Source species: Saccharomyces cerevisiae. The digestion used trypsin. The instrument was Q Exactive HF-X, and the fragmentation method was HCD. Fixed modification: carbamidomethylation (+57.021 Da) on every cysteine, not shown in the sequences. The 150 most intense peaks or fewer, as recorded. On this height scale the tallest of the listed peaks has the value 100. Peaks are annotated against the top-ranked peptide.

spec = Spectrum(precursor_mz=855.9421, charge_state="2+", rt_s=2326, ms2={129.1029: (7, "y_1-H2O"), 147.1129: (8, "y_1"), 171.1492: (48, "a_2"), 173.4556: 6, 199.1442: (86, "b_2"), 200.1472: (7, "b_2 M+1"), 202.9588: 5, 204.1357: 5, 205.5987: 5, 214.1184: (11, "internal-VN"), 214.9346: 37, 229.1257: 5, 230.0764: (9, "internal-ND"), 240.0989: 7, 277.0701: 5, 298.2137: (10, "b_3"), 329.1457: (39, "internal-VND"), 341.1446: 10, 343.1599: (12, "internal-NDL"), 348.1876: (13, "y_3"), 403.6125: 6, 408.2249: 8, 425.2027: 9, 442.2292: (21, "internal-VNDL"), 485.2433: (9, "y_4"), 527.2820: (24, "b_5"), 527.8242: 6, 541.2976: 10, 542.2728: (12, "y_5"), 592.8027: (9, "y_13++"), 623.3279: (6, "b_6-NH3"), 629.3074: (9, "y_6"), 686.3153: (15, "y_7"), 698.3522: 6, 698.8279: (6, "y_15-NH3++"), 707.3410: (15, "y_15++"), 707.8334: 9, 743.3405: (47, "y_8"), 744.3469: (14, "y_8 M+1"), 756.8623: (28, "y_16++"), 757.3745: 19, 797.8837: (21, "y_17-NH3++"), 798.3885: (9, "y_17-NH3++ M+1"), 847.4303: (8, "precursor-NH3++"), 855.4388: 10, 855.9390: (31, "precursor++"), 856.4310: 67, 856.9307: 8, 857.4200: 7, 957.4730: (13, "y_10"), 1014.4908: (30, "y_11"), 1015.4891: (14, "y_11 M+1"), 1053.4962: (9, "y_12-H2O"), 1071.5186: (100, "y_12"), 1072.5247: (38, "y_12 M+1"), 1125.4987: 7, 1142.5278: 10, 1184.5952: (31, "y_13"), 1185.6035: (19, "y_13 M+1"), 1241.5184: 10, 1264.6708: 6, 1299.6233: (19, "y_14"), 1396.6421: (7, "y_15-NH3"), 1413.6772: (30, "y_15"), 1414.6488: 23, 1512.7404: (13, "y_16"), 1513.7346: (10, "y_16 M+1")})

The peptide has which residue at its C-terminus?
It is lysine (K).

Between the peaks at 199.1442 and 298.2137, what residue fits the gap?
Gap: 99.0695 | Match: valine (V) | Residue mass: 99.0684

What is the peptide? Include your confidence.
VVVNDLGGTLGGSGHNSK (confidence 0.99)